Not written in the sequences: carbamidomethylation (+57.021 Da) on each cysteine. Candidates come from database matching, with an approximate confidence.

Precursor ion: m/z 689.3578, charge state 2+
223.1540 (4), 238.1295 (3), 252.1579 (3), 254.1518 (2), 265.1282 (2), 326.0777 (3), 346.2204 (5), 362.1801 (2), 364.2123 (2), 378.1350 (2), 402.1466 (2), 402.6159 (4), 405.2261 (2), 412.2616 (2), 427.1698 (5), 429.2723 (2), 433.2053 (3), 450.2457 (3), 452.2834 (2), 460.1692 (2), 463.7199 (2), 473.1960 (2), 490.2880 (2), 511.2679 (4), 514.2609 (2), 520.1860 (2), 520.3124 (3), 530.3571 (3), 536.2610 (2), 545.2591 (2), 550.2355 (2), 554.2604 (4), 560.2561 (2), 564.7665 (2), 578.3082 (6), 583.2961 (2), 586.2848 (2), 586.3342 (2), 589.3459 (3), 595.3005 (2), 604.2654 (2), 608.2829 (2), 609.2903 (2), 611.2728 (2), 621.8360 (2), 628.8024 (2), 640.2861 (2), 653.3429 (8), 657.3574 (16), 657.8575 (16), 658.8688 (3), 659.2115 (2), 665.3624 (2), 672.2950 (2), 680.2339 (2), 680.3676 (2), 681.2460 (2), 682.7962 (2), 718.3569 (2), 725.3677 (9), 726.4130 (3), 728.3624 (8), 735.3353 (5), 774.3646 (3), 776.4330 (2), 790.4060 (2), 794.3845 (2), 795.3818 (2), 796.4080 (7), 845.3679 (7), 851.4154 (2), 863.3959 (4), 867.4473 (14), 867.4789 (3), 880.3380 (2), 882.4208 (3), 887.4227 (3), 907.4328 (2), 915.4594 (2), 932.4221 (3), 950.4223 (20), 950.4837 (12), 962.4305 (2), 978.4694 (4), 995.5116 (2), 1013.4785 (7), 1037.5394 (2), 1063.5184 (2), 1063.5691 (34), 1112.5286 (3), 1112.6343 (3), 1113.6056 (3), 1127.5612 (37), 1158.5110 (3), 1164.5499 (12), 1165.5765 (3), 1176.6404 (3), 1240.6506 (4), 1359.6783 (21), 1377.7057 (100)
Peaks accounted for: 223.1540 (a2); 346.2204 (b3-H2O); 362.1801 (y3-NH3); 450.2457 (y4); 511.2679 (b4); 578.3082 (y5); 589.3459 (b6-CH4SO); 653.3429 (b6); 657.3574 (precursor-CH4SO++); 657.8575 (precursor-CH4SO++ M+1); 725.3677 (y6); 796.4080 (y7); 867.4473 (y8); 950.4837 (y9-CH4SO); 1063.5691 (y10-CH4SO); 1127.5612 (y10); 1240.6506 (y11); 1377.7057 (precursor)
Suggested sequence: HILM(ox)AAFQAGFR
Conf.: very high
Other candidates: none
Modifications: oxidation on M4 | Elemental formula: C63H96N18O15S | Explained intensity: 52% | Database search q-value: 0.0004 | Observed mass: 1376.701 Da | Order not shown by the fragments: L3-M4, A9-R12

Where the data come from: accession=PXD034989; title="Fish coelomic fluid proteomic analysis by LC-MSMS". Digestion was done with trypsin. The spectra were recorded on timsTOF Pro.